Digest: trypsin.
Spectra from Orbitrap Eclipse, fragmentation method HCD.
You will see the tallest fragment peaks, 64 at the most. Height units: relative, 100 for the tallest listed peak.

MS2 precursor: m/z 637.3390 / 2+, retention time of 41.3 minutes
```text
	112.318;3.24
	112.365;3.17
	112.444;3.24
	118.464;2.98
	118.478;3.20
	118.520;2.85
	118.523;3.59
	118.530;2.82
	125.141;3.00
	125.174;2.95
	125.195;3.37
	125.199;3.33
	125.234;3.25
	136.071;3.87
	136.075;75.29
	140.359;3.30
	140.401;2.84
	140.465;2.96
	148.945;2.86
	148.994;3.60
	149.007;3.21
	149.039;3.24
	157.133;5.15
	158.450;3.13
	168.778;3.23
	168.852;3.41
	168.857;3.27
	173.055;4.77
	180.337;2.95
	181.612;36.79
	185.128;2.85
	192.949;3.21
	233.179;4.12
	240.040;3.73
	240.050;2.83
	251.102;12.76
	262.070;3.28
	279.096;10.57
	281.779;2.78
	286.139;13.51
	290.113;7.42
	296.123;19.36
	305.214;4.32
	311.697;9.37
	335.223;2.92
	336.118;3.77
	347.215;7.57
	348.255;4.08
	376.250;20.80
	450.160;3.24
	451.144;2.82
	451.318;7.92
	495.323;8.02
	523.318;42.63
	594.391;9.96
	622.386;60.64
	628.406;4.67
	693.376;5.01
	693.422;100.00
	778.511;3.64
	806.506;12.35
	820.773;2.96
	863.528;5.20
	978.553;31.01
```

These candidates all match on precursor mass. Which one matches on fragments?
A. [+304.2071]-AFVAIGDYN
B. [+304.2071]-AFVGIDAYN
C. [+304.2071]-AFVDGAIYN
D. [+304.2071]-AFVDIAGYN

(A)
Compare the matched b and y ions: 8 for A, 5 for B, 5 for C and 5 for D.

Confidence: 0.99
Peak annotations: {"y(2)+": 296.123, "b(1)+": 376.250, "b(2)+": 523.318, "b(3)+": 622.386, "b(4)+": 693.422, "b(5)+": 806.506, "b(6)+": 863.528, "b(7)+": 978.553, "y(2)-NH3+": 279.096, "y(4)-H2O+": 450.160, "y(4)-NH3+": 451.144, "a(1)+": 348.255, "a(2)+": 495.323, "a(3)+": 594.391, "a(5)+": 778.511, "internal-AI-CO": 157.133, "internal-GD": 173.055, "internal-AI": 185.128, "internal-IGD": 286.139, "internal-GDY": 336.118, "imm(Y)": 136.075, "tag ion": 305.214}